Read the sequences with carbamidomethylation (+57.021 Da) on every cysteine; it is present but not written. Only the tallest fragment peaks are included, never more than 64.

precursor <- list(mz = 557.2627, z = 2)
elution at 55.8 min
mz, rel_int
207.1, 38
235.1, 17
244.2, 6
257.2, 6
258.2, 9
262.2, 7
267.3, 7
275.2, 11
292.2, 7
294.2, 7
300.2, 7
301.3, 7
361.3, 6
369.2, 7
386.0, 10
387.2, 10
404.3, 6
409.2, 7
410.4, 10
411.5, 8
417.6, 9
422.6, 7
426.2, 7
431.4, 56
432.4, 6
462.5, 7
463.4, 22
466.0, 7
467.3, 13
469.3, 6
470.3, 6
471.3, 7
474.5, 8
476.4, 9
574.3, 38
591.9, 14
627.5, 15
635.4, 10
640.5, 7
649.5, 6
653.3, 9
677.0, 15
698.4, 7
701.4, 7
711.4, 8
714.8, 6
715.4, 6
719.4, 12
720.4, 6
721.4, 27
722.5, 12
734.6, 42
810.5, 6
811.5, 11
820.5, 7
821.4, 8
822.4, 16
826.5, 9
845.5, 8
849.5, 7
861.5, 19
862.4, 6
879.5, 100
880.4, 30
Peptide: SFGTM[+15.9949]IGEQK (confidence 90%)
PTMs: oxidation on M5
Molecular formula: C47H76N12O17S
Calculated mass: 1112.5172 Da
Mass error: -5.7 ppm
Share of listed intensity explained: 51%
Bonds covered: 7 of 9
Protein match: histidine kinase (cheA, Q6MQA1)
Position in protein: 532-541
Taxon: Bdellovibrio bacteriovorus
Neutral mass: 1112.511 Da
Stretches of unproven order: S1-F2, Q9-K10
Interpreted peaks: 879.5 y8, 431.4 y8-H2O²⁺, 574.3 y5, 207.1 a2, 880.4 y8+i, 721.4 y6, 861.5 y8-H2O, 235.1 b2, 822.4 y7, 722.5 y6+i, 275.2 y2, 635.4 b6-H2O, 653.3 b6, 258.2 y2-NH3, 821.4 b8-H2O, 292.2 b3, 257.2 y2-H2O, 361.3 y6²⁺, 404.3 y3

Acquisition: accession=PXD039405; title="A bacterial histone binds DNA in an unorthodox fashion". Whole cell extracts or sucrose-gradient fractions digested with LysC/trypsin (iST PreOmics kit); nano-LC C18 with DMSO/formic acid gradients; data-dependent positive mode on Q Exactive (HCD) or LTQ Orbitrap Velos (CID); MaxQuant label-free quantification. The sample: organism: Bdellovibrio bacteriovorus; material: cells; extract: sucrose gradient top fraction (soluble cytosolic proteins); method: LTQ Orbitrap Velos, CID, 120 min stepped gradient. The protein sample was treated with trypsin for digestion. Fragmentation | CID. MS2 resolution: low (0.5 m/z tolerance).